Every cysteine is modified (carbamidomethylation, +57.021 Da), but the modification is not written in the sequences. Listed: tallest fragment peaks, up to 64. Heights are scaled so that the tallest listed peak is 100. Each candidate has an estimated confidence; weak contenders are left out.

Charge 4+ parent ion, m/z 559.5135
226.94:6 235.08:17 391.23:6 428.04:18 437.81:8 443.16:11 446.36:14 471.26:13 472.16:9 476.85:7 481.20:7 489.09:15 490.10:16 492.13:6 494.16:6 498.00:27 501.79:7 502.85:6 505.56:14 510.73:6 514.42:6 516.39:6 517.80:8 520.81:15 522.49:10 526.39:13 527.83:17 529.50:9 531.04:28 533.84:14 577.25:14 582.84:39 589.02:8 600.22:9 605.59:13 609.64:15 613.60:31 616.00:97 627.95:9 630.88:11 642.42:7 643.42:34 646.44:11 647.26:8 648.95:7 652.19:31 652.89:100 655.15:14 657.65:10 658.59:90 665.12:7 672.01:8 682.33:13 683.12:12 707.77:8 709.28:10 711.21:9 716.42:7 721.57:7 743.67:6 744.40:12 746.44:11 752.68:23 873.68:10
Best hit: DFQVGEKERHHQMSSTYR, 99%
Molecular formula: C94H143N31O31S
Monoisotopic mass: 2234.0287 Da
Backbone bonds with an ion: 8 of 17
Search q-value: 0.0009
Source protein: Ribosome maturation protein sdo1 (sdo1, O14179)
Organism: Schizosaccharomyces pombe
Neutral mass: 2234.025 Da
Order not shown by the fragments: D1-F2, G5-K7, R9-H10, H11-Q12, M13-S14, S15-R18
Peak assignments: b3+ = 391.23 | y8++ = 505.56 | y4+ = 526.39 | y14+++ = 582.84 | y5+ or b10++ = 613.60 | y15+++ = 616.00 | y10++ = 652.19 | y16+++ = 658.59 | y11++ = 716.42 | y6+ = 744.40 | b12++ = 746.44 | y14++ = 873.68

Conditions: Sample organism: Schizosaccharomyces pombe OY26. The sample: strain: oy26; material: whole cell lysate; extract: in-gel digest with AspN. The sample was digested using Asp-N. Acquisition: CID on LTQ Orbitrap Elite. Expect fragment mass errors of up to 0.5 m/z.